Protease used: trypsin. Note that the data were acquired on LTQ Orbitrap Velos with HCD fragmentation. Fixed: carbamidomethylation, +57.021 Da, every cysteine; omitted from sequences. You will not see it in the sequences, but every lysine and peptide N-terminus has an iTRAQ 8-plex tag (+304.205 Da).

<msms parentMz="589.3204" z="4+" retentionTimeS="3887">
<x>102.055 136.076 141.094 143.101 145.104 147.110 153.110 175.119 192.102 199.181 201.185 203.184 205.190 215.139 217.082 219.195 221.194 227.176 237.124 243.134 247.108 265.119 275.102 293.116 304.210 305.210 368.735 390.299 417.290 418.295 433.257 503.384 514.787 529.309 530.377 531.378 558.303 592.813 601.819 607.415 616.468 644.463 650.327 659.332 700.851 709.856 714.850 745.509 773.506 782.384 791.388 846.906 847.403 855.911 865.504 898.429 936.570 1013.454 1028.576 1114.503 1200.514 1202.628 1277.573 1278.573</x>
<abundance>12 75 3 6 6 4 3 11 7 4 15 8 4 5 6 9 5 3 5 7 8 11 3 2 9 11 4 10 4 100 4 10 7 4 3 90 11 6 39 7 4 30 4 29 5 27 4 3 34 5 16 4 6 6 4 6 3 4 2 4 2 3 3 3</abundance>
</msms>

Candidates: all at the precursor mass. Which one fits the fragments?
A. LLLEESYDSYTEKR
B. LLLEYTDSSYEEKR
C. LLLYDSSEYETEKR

The answer is B. Tally of matched b and y ions: 12 for A, 20 for B and 8 for C.

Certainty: 99%
Peak assignments:
y1 +R 175.12
y2 +K 607.42
y2^2 304.21
y3^2 +E 368.74
y4 +E 865.50
y4^2 433.26
y5 +Y 1028.58
y5^2 514.79
y6^2 +S 558.30
y7 +S 1202.63
y7^2 601.82
y8^2 +D 659.33
y9^2 +T 709.86
y10^2 +Y 791.39
y11^2 +E 855.91
b1 +L 418.30
b2 +L 531.38
b3 +L 644.46
b4 +E 773.51
b5 +Y 936.57
y7-18^2 592.81
y8-18^2 650.33
y9-18^2 700.85
y10-18^2 782.38
y11-18^2 846.91
y11-17^2 847.40
a1 390.30
a2 503.38
a3 616.47
a4 745.51
internal LL-28 199.18
internal LE-28 215.14
internal TD 217.08
internal LL 227.18
internal YT-28 237.12
internal LE 243.13
internal YT-18 247.11
internal YT 265.12
internal EY-18 275.10
internal EY 293.12
imm. E 102.06
imm. Y 136.08
cleaved tag 305.21